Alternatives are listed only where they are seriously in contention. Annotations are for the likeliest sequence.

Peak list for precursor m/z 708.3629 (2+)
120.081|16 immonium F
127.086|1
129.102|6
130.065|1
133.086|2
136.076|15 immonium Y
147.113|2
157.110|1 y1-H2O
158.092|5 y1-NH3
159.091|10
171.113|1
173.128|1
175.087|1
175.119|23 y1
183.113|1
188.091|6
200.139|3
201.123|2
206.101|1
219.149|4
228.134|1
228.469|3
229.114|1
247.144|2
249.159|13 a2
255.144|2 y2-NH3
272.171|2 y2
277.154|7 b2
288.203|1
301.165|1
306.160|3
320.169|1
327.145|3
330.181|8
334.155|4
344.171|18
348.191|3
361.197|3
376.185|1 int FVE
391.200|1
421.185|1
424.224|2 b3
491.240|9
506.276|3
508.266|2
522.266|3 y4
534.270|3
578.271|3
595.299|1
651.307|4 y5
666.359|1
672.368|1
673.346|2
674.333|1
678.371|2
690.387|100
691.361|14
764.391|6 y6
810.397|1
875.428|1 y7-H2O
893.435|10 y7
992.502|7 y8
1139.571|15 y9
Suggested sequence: YIFVEIESYPR (99%)
Elemental formula: C68H98N14O19 | Monoisotopic mass: 1414.7133 Da | Mass error: -1.4 ppm | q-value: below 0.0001 | Observed mass: 1414.711 Da | Order not fixed by the main ion series: Y1-I2, S8-Y9

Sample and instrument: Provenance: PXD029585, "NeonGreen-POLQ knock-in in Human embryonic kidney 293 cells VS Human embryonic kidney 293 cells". Organism: Homo sapiens. The sample: strain: HEK-293T; material: nuclear extract; extract: mNeonGreen-Trap immunoprecipitation. Proteins were digested with trypsin. Setup: Orbitrap Exploris 480, HCD.